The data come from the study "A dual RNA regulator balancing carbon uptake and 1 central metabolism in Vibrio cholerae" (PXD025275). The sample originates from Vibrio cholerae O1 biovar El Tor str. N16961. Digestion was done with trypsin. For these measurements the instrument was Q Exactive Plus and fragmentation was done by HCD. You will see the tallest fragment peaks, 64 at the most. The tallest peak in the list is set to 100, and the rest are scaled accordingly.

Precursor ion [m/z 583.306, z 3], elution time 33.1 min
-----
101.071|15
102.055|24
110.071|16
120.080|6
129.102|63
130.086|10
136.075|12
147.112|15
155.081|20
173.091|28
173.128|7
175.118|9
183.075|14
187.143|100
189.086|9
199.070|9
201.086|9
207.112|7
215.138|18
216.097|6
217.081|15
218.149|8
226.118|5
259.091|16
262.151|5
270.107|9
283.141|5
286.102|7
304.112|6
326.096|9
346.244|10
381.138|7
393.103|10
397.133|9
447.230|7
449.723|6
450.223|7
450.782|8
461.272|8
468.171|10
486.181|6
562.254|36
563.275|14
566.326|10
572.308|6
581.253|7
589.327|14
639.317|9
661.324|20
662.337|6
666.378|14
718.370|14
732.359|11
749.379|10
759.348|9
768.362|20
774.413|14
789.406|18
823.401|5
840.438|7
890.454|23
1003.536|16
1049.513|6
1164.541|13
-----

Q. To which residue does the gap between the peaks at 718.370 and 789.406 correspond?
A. Difference 71.036, in line with alanine (A) (residue mass 71.037).

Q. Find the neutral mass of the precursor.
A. 1746.896 Da [(m/z − 1.00728) × 3].

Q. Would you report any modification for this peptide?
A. Negative.

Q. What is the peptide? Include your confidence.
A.
1. EASESIKLTAEQDKAK - 0.99

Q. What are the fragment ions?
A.
m/z 101.071: immonium Q
m/z 102.055: a1
m/z 129.102: y1-H2O
m/z 130.086: y1-NH3
m/z 147.112: y1
m/z 173.091: a2
m/z 183.075: b2-H2O
m/z 201.086: b2
m/z 218.149: y2
m/z 270.107: b3-H2O
m/z 286.102: internal-SES-H2O
m/z 304.112: internal-SES
m/z 346.244: y3
m/z 461.272: y4
m/z 486.181: b5-H2O
m/z 589.327: y5
m/z 666.378: y12++
m/z 718.370: y6
m/z 774.413: y14++
m/z 789.406: y7
m/z 840.438: b8-H2O
m/z 890.454: y8
m/z 1003.536: y9

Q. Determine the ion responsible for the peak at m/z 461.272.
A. m/z 461.272 is labelled y4, which refers to the last 4 residues (DKAK), charge 1+.

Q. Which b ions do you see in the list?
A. b2.